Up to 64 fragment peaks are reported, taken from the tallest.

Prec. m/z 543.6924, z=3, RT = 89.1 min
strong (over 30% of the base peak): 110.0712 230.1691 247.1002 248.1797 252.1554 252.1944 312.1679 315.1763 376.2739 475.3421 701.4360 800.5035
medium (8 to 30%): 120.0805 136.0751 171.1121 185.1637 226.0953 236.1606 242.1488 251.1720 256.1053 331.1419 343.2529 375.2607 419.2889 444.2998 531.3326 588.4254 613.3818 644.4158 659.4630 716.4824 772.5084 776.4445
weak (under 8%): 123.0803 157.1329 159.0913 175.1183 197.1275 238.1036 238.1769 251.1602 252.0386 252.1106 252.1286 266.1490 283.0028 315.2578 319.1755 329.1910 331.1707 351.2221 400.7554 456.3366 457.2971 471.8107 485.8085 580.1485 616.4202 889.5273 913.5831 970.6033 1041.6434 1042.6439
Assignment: [TMT6plex]-LTSLGVIGALVK[TMT6plex], probability 0.99
Chemical formula: C70[13C]8H139N15[15N]2O19; Theoretical neutral mass: 1628.0642 Da; Share of listed intensity explained: 49%; Bonds covered: 11 of 11; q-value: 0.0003; Protein: CCR4-NOT transcription complex subunit 9 (Cnot9, Q9JKY0); Position in protein: 137-148; Organism: Mus musculus
Fragment assignments: y1 = 376.2739; y2 = 475.3421; y2++ = 238.1769; y3 = 588.4254; y4 = 659.4630; y5 = 716.4824; b1 = 343.2529; b2 = 444.2998; b3 = 531.3326; b4 = 644.4158; b5 = 701.4360; b6 = 800.5035; b7 = 913.5831; b8 = 970.6033; b9 = 1041.6434; a1 = 315.2578; a4 = 616.4202; a6 = 772.5084; int LG = 171.1121; int IGA = 242.1488; cleaved tag = 230.1691; b9 M+1 = 1042.6439

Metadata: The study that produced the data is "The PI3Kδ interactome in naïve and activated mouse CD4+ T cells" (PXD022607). Species of origin: Mus musculus. Sample conditions: material: CD4+ T cell blasts; extract: streptavidin affinity purification; mixed: p110δ-AviTag vs control pull-down, unstimulated vs TCR-stimulated. The peptides result from digestion with trypsin. Spectra were acquired by HCD fragmentation; the instrument was Q Exactive Plus.